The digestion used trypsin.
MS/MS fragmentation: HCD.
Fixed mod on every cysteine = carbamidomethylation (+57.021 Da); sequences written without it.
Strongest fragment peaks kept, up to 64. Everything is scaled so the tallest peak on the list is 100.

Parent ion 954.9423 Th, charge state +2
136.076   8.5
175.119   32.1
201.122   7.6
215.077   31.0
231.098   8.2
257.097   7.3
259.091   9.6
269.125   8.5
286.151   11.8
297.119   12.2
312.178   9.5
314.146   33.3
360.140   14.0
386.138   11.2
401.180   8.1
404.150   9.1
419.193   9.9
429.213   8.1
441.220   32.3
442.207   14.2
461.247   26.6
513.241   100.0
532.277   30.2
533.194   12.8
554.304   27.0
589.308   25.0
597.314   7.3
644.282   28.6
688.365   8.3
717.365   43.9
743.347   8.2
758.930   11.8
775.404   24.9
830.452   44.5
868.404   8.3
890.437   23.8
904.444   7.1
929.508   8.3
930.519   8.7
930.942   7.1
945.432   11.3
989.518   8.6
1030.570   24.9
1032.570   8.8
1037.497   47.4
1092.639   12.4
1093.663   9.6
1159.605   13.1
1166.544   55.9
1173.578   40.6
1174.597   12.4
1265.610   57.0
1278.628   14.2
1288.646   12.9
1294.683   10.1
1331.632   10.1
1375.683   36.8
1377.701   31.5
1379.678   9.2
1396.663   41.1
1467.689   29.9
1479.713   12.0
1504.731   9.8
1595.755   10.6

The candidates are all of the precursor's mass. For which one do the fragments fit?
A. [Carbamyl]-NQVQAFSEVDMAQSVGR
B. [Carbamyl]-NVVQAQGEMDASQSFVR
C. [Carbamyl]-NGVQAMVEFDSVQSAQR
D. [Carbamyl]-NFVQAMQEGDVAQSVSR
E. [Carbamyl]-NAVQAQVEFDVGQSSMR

Candidate C. The b and y ion matches total 3 for A, 1 for B, 18 for C, 1 for D and 1 for E.

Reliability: very likely
Fragment annotation:
- 175.119: y1
- 215.077: b2
- 286.151: a3
- 297.119: b3-NH3
- 314.146: b3
- 442.207: b4
- 461.247: y4
- 513.241: b5
- 589.308: y5
- 644.282: b6
- 688.365: y6
- 743.347: b7
- 775.404: y7
- 890.437: y8
- 1037.497: y9
- 1166.544: y10
- 1265.610: y11
- 1396.663: y12
- 1467.689: y13
- 1595.755: y14